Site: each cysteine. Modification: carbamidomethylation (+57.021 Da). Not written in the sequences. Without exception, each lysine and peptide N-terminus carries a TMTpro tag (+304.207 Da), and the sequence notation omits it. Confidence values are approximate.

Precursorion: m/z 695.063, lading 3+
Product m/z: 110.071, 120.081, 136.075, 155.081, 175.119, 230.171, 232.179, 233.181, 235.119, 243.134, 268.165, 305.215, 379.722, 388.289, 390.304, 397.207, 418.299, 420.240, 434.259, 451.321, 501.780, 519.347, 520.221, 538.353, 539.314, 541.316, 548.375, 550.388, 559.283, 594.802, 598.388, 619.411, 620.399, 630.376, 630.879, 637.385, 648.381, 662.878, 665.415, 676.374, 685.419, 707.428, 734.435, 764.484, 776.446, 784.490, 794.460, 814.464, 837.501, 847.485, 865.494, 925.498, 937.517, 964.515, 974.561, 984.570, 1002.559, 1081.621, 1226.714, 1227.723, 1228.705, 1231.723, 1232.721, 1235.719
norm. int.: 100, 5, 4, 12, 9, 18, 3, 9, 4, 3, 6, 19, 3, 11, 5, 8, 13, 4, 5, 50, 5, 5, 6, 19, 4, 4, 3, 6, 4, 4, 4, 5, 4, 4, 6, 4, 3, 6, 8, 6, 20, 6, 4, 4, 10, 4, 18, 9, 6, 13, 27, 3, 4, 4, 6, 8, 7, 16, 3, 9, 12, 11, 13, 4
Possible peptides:
1) LTTSSAHPGLEFSK, 0.99
Calculated mass: 2082.1607 Da
Protein: FAST kinase domain-containing protein 5, mitochondrial (FASTKD5, Q7L8L6)
Protein's organism: Homo sapiens
Order not fixed by the main ion series: G9-L10
Matched peaks: imm H 110.071; y1 451.321; b6 865.494; y3 685.419; cleaved tag 305.215; y2 538.353; b5 794.460; y7 1081.621; b6-H2O 847.485; b1 418.299; internal PG 155.081; b5-H2O 776.446; y4 814.464; internal PGLE 397.207; y6 984.570; b7 1002.559; a6 837.501; internal PGL 268.165; b4 707.428; a7 974.561; b7^2 501.780; b2 519.347; imm F 120.081; a1 390.304; y7^2 541.316; b3 620.399; internal HP 235.119; internal LE 243.134

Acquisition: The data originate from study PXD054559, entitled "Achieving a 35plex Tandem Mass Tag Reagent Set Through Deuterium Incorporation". The sample originates from Homo sapiens. Conditions of this sample: material: cells. The enzyme used for digestion was trypsin. How were the ions fragmented? By HCD.